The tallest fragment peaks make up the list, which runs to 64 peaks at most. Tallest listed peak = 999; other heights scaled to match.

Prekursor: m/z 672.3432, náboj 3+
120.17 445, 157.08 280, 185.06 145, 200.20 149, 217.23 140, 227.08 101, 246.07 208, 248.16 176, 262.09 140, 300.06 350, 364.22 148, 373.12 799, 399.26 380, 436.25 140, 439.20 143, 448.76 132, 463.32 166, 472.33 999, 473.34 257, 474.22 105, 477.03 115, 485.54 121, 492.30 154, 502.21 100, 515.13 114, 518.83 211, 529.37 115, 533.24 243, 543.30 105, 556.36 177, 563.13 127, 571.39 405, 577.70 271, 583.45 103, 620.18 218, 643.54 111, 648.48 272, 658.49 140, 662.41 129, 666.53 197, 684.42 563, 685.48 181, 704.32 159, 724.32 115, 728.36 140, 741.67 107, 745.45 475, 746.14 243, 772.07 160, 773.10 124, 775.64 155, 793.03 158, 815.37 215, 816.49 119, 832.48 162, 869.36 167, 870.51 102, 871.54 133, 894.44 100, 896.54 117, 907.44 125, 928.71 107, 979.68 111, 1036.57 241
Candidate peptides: {"AIDVIDETGASQMLVPEAR": "high"}
Modified residues: none
Elemental formula: C85H143N23O31S
Precursor mass error: +1.8 ppm
Matched intensity: 31%
Bond coverage: 8 of 18
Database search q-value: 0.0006
Protein match: ATP-dependent Clp protease ATP-binding subunit ClpA (clpA, A0A1S1P5W2)
Location: 412-430
Order not shown by the fragments: A1-I2, I5-Q12, P16-E17, A18-R19
Identified fragments:
120.17 445 [?], 157.08 280 [a2 or y1-18], 185.06 145 [b2], 200.20 149 [?], 217.23 140 [?], 227.08 101 [?], 246.07 208 [y2], 248.16 176 [?], 262.09 140 [?], 300.06 350 [b3], 364.22 148 [?], 373.12 799 [?], 399.26 380 [b4], 436.25 140 [?], 439.20 143 [?], 448.76 132 [?], 463.32 166 [?], 472.33 999 [y4], 473.34 257 [y4 isotope], 474.22 105 [?], 477.03 115 [?], 485.54 121 [?], 492.30 154 [?], 502.21 100 [?], 515.13 114 [?], 518.83 211 [?], 529.37 115 [?], 533.24 243 [?], 543.30 105 [?], 556.36 177 [?], 563.13 127 [?], 571.39 405 [y5], 577.70 271 [?], 583.45 103 [?], 620.18 218 [?], 643.54 111 [?], 648.48 272 [?], 658.49 140 [?], 662.41 129 [?], 666.53 197 [?], 684.42 563 [y6], 685.48 181 [y6 isotope], 704.32 159 [?], 724.32 115 [?], 728.36 140 [?], 741.67 107 [?], 745.45 475 [?], 746.14 243 [?], 772.07 160 [?], 773.10 124 [?], 775.64 155 [?], 793.03 158 [?], 815.37 215 [y7], 816.49 119 [y7 isotope], 832.48 162 [?], 869.36 167 [?], 870.51 102 [?], 871.54 133 [?], 894.44 100 [?], 896.54 117 [?], 907.44 125 [?], 928.71 107 [?], 979.68 111 [?], 1036.57 241 [?]

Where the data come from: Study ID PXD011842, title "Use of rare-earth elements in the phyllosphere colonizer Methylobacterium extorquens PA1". The origin of the sample is Methylorubrum extorquens PA1. Sample details: strain: PA1; material: bacterial cells. Proteins were proteolysed with trypsin. Instrument: Orbitrap Fusion (fragmentation by HCD). Fragment masses are of low resolution, good to about 0.5 m/z.